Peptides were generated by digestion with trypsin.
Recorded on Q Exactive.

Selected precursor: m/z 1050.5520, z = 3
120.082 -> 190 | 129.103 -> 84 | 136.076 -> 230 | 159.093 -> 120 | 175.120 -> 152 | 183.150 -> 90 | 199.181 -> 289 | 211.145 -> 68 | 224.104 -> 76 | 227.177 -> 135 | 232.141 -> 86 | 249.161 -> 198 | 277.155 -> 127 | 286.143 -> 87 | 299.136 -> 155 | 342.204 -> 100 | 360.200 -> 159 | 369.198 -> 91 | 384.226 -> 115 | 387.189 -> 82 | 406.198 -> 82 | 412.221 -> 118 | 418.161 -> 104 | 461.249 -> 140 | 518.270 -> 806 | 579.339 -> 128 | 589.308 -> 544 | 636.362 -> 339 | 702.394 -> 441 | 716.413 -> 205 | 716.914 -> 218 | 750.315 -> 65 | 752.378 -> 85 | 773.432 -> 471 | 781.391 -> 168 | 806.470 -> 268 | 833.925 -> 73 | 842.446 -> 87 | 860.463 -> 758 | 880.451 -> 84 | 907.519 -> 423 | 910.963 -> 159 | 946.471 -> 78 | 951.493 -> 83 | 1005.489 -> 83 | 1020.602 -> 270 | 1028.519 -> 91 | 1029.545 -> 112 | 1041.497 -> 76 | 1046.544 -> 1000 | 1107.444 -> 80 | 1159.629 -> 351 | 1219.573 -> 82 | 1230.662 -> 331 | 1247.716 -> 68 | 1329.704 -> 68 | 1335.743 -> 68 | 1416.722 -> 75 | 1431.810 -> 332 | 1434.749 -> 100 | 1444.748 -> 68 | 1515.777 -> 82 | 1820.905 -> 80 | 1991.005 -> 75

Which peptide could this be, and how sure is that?
1. YLESSTFLVGHSLSIADVAIWSALAGTGQR (confidence 99%)

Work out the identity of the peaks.
1046.544: y10, 518.270: y5, 860.463: y9, 589.308: y6, 773.432: y8, 702.394: y7, 1159.629: y11, 1230.662: y12, 136.076: immonium Y, 249.161: a2, 120.082: immonium F, 910.963: b17²⁺, 360.200: y3, 175.120: y1, 461.249: y4, 277.155: b2, 159.093: immonium W, 1434.749: b13, 1028.519: y10-H2O, 286.143: ADV internal, 842.446: y9-H2O, 752.378: b14-H2O²⁺, 951.493: b18-H2O²⁺, 1515.777: y15, 387.189: SIAD internal, 406.198: b3, 1820.905: b17, 1991.005: b19, 1416.722: b13-H2O, 1444.748: y14

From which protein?
Glutamate--tRNA ligase, cytoplasmic (At5g26710, O82462), residues 107 to 136; it is shared, with other genes numbering 3.

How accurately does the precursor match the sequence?
Theory gives m/z 1050.5470; the error is then +4.7 ppm.

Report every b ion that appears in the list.
b2, b3, b13, b17 and b19.

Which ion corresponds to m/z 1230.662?
m/z 1230.662: y12, the last 12 residues (AIWSALAGTGQR), charge 1+.